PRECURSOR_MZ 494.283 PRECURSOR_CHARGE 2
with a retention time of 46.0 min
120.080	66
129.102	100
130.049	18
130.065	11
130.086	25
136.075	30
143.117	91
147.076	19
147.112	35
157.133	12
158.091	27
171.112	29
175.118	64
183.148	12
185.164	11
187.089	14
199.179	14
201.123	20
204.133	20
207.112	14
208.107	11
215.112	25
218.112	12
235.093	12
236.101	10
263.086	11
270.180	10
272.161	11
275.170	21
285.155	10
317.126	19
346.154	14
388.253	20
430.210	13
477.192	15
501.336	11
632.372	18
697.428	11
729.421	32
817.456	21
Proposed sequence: AVNAMILAGK
ID confidence: secure, 99%
Matched intensity: 46%
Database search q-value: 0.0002
Protein match: BAR/IMD domain-containing adapter protein 2-like 1 (Baiap2l1, Q9DBJ3)
Residues: 40-49
Taxon: Mus musculus
Observed mass: 986.551 Da
Order not fixed by the main ion series: A1-V2
Identified fragments: 129.10: y1-H2O, 130.09: y1-NH3, 143.12: a2, 147.11: y1, 171.11: b2, 204.13: y2, 275.17: y3, 285.16: b3, 317.13: internal NAM, 388.25: y4, 430.21: internal NAMI, 501.34: y5, 632.37: y6, 817.46: y8

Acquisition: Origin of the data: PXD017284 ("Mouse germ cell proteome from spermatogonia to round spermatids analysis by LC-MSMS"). This sample is of Mus musculus origin. Experimental condition: material: male germ cells; fraction: fraction 5. The peptides result from digestion with trypsin. How were the spectra acquired? On Q Exactive HF, using HCD.